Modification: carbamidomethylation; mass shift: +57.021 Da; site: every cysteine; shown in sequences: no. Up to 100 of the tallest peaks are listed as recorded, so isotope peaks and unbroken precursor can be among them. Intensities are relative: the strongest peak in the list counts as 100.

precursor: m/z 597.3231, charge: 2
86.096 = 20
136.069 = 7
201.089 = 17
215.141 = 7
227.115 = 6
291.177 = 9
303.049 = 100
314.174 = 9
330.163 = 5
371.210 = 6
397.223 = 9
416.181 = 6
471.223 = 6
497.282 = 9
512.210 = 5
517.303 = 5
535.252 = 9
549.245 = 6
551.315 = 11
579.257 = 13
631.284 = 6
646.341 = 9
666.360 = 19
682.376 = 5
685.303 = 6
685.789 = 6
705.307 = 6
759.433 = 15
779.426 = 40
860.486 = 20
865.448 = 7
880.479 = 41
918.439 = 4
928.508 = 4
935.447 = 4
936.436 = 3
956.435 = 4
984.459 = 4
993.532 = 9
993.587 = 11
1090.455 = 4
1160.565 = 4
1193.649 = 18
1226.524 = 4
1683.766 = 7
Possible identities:
* AEITLDYQLK - fairly high, 90%
Modifications: none
Elemental formula: C54H88N12O18
Calculated monoisotopic mass: 1192.6340 Da
Error: -1.9 ppm
Bond coverage: 4 of 9
Protein match: Peroxiredoxin OsmC (osmC, P0C0L2)
Taxon: Escherichia coli
Fragment assignments: 551.315 (y4); 779.426 (y6); 880.479 (y7); 497.282 (y8++); 201.089 (b2); 314.174 (b3); 330.163 (internal-TLD); 86.096 (imm L/I)

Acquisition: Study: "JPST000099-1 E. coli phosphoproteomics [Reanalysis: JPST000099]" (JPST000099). Taxonomy: Escherichia coli. The proteins had been digested by trypsin. The instrument in this experiment was TripleTOF 5600.